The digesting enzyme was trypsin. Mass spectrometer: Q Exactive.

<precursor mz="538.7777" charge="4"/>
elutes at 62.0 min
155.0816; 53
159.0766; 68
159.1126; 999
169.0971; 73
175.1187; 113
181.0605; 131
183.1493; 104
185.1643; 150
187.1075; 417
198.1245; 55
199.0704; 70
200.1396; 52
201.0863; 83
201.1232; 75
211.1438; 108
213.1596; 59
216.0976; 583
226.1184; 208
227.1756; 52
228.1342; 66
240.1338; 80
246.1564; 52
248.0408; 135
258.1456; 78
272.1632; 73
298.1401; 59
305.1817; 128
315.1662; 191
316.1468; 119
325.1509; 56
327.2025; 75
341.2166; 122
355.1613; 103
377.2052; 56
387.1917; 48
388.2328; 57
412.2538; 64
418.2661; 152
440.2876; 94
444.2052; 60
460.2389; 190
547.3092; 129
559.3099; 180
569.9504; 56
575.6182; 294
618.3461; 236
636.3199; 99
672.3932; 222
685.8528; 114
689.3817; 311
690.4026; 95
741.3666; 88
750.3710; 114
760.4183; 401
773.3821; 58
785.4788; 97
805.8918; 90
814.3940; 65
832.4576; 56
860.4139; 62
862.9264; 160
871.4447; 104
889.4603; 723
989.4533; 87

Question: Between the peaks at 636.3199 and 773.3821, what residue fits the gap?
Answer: Gap 137.0622: histidine (H), residue mass 137.0589.

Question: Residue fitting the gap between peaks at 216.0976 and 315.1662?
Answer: A difference of 99.0686 is observed; it matches valine (V), residue mass 99.0684.

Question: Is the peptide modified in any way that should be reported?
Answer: Negative.

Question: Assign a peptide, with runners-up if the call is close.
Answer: SQVLPQEGPVKESHSTATEK (very high, 99%)

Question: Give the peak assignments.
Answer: 199.07 = b2-NH3, 216.10 = b2, 258.15 = y2-H2O, 298.14 = b3-NH3, 315.17 = b3, 341.22 = internal QVL, 355.16 = internal PQE, 377.21 = y3, 387.19 = y7^2, 460.24 = y17^4, 575.62 = y16^3, 636.32 = y6, 685.85 = y13^2, 741.37 = y14-H2O^2, 750.37 = y14^2, 773.38 = y7, 805.89 = y15-NH3^2, 814.39 = y15^2, 860.41 = y8, 862.93 = y16^2, 989.45 = y9
Apparently also in the isolation window: SVEAAAELSAK [z=2] - 187.11 = b2, 305.18 = y3, 418.27 = y4, 547.31 = y5, 618.35 = y6, 689.38 = y7, 760.42 = y8, 889.46 = y9